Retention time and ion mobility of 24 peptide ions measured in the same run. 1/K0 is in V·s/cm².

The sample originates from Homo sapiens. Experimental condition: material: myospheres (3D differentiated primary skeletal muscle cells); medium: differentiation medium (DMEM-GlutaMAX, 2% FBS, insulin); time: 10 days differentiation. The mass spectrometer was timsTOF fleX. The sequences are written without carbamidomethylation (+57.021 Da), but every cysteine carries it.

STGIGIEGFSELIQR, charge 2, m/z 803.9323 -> 1/K0 1.036, RT 37.1 min
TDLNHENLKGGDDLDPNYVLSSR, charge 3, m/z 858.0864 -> 1/K0 0.930, RT 24.4 min
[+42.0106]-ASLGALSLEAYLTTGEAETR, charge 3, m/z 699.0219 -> 1/K0 0.899, RT 34.4 min
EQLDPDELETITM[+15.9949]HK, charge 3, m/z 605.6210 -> 1/K0 0.867, RT 27.6 min
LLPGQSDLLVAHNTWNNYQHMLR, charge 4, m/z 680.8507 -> 1/K0 0.918, RT 33.3 min
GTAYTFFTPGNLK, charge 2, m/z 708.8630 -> 1/K0 0.955, RT 32.1 min
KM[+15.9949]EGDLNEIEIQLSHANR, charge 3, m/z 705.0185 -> 1/K0 0.929, RT 25.7 min
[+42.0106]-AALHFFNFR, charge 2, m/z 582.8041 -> 1/K0 0.887, RT 32.7 min
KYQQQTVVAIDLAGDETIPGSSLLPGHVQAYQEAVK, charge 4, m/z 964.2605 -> 1/K0 1.098, RT 34.1 min
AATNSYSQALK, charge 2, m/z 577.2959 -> 1/K0 0.872, RT 12.4 min
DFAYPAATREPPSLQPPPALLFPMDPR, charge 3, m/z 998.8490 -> 1/K0 1.028, RT 35.9 min
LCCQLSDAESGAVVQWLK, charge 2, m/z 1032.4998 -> 1/K0 1.161, RT 35.1 min
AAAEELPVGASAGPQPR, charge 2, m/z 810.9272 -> 1/K0 1.016, RT 19.8 min
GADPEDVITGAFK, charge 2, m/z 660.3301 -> 1/K0 0.894, RT 31.8 min
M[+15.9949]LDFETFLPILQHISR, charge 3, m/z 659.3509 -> 1/K0 0.904, RT 42.0 min
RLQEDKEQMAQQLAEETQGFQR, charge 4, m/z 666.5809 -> 1/K0 0.881, RT 25.4 min
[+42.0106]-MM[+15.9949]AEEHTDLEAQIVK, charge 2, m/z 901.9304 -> 1/K0 1.110, RT 26.7 min
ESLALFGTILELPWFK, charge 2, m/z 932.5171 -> 1/K0 1.101, RT 39.0 min
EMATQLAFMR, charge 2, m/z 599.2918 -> 1/K0 0.857, RT 29.8 min
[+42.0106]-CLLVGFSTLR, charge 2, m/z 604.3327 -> 1/K0 0.894, RT 36.4 min
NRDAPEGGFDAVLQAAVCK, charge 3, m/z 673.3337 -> 1/K0 0.918, RT 32.2 min
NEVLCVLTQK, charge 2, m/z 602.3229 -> 1/K0 0.891, RT 26.7 min
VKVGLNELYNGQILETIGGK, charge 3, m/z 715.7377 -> 1/K0 0.872, RT 34.5 min
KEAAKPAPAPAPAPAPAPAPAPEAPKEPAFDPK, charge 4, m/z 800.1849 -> 1/K0 1.036, RT 18.7 min